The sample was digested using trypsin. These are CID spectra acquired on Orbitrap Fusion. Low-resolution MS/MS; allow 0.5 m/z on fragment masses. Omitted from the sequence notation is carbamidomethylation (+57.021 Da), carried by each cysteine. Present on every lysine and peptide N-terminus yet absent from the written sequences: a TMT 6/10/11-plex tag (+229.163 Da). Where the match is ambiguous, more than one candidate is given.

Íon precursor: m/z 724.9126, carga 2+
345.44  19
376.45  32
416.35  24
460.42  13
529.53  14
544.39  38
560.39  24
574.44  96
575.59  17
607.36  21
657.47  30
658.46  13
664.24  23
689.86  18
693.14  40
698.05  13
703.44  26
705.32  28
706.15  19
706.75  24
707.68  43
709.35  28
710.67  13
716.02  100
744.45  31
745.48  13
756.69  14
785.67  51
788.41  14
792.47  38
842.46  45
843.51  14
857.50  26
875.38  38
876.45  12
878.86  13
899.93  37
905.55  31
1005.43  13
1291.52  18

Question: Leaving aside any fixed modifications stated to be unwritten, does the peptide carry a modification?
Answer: No.

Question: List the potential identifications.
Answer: DAQLSMPTK
Chance of being right: 99%
Could also be: none found

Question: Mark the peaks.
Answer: 376.45 [y1], 416.35 [b2], 460.42 [y2-NH3], 544.39 [b3], 574.44 [y3], 575.59 [y3 iso1], 657.47 [b4], 658.46 [b4 iso1], 716.02 [precursor-H2O 2+], 744.45 [b5], 745.48 [b5 iso1], 792.47 [y5], 857.50 [b6-H2O], 875.38 [b6], 876.45 [b6 iso1], 905.55 [y6]